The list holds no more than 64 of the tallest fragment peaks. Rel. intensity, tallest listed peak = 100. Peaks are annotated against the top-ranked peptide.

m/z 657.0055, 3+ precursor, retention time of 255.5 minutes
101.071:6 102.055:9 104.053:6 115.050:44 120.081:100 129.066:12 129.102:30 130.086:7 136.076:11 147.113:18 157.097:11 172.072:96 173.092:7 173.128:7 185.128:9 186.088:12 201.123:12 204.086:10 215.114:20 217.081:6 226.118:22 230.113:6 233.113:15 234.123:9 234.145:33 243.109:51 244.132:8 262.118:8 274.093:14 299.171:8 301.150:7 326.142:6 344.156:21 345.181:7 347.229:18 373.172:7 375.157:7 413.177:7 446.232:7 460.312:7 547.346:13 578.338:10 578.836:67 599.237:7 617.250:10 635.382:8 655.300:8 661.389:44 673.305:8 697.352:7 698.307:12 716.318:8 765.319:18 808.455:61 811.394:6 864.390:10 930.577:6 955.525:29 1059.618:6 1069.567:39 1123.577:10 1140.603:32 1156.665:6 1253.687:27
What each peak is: 147.11 -> y1 +K; 234.15 -> y2 +S; 347.23 -> y3 +L; 460.31 -> y4 +L; 547.35 -> y5 +S; 661.39 -> y6 +N; 808.46 -> y7 +F; 955.53 -> y8 +F; 1069.57 -> y9 +N; 1140.60 -> y10 +A; 1253.69 -> y11 +L; 115.05 -> b1 +[+43.0058]-A; 172.07 -> b2 +G; 243.11 -> b3 +A; 344.16 -> b4 +T; 617.25 -> b7 +SEG; 716.32 -> b8 +V; 129.10 -> y1-18; 130.09 -> y1-17; 1123.58 -> y10-17; 326.14 -> b4-18; 413.18 -> b5-18; 599.24 -> b7-18; 698.31 -> b8-18; 811.39 -> b9-18; 215.11 -> a3; 101.07 -> int. GA-28; 129.07 -> int. GA; 157.10 -> int. GV; 173.09 -> int. AT; 173.13 -> int. SL-28; 185.13 -> int. LA; 186.09 -> int. AN; 201.12 -> int. SL; 217.08 -> int. SE; 230.11 -> int. GAT; 234.12 -> int. NF-28; 262.12 -> int. NF; 299.17 -> int. LAN; 373.17 -> int. SEGV; 102.06 -> immonium E; 120.08 -> immonium F
Sequence: [+43.0058]-AGATSEGVLANFFNSLLSK
How sure: confident, 99%
Mods: carbamylation on the N-terminus | Theoretical neutral mass: 1967.9953 Da | Error: -0.3 ppm | Explained intensity: 77% | Bonds covered: 16 of 18 | From protein: Cytoplasmic dynein 1 light intermediate chain 1 (DYNC1LI1, Q9Y6G9) | Residues: 436-454 | Taxon: Homo sapiens | Observed mass: 1967.995 Da | Order not shown by the fragments: S5-G7

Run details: The sample is from Homo sapiens. The sample: material: cell line; strain: 59M. The peptides come from proteins digested with trypsin. The technique used to fragment the peptides was HCD.